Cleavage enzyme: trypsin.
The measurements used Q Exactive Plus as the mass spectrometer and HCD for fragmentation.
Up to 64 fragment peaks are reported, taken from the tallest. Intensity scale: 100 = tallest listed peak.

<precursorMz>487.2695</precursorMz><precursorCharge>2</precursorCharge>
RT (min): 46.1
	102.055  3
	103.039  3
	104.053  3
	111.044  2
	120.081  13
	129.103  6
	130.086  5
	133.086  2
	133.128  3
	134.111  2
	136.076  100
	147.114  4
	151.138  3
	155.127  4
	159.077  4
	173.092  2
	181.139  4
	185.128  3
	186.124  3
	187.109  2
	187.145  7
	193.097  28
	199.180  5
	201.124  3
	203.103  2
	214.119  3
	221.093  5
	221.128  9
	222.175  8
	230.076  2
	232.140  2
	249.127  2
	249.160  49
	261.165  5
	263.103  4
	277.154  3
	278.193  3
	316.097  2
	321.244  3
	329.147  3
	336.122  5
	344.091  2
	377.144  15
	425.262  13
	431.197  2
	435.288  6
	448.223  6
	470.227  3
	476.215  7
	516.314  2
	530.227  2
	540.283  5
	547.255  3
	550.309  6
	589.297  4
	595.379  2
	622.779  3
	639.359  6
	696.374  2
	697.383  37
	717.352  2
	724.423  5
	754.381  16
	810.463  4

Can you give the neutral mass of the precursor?
972.524 Da, which is the difference m/z − 1.00728 multiplied by 2.

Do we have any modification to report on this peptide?
Yes (a SILAC label on K8).

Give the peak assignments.
imm F = 120.081; y1-18 = 133.128; y1-17 = 134.111; imm Y = 136.076; y1 = 151.138; internal NV-28 = 186.124; internal NV = 214.119; y2 = 222.175; internal DN = 230.076; a2 = 249.160; internal FD = 263.103; b2 = 277.154; y3 = 321.244; internal DNV = 329.147; internal FDN = 377.144; y4 = 435.288; internal FDNV = 476.215; y5 = 550.309; y6 = 697.383; y7 = 810.463

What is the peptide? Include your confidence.
YIFDNVAK[+4.0251]
Certainty: 0.99

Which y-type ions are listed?
y1, y2, y3, y4, y5, y6 and y7.

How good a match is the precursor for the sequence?
From the calculated m/z, 487.2682, an error of +2.7 ppm follows.

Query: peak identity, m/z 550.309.
mz=550.309; ion=y5; description=the last 5 residues (DNVAK), charge 1+